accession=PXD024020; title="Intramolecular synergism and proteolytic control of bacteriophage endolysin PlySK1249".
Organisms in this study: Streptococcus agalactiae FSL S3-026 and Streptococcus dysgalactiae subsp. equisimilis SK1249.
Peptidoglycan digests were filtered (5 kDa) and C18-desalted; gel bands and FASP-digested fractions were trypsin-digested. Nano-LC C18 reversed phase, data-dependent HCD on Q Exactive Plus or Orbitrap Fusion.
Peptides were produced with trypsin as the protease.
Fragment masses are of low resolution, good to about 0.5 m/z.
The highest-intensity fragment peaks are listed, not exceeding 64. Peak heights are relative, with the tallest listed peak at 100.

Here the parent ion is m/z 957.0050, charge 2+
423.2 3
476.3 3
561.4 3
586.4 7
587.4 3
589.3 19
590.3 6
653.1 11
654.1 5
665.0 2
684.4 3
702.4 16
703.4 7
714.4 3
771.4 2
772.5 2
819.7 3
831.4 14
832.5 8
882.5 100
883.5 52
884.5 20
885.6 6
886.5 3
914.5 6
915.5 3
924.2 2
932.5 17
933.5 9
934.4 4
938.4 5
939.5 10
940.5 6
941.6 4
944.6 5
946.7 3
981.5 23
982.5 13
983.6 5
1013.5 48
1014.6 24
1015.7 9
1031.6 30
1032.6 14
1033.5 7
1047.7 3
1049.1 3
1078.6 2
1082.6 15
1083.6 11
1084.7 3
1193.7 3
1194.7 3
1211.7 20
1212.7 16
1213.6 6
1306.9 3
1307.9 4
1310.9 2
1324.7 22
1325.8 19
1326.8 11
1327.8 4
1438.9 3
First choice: FEQAIIETVPAQYLYK
Assignment confidence: confident, 99%
Competing matches: none close
Modifications: none
Error: -1.4 ppm
Peak identities:
- 423.2: y3
- 476.3: b4
- 561.4: a5
- 586.4: y4
- 587.4: y4 M+1
- 589.3: b5
- 590.3: b5 M+1
- 684.4: b6-18
- 702.4: b6
- 703.4: b6 M+1
- 714.4: y5
- 831.4: b7
- 832.5: b7 M+1
- 882.5: y7
- 883.5: y7 M+1
- 914.5: b8-18
- 932.5: b8
- 933.5: b8 M+1
- 981.5: y8
- 982.5: y8 M+1
- 1013.5: b9-18
- 1031.6: b9
- 1032.6: b9 M+1
- 1082.6: y9
- 1083.6: y9 M+1
- 1193.7: y10-18
- 1211.7: y10
- 1212.7: y10 M+1
- 1324.7: y11
- 1325.8: y11 M+1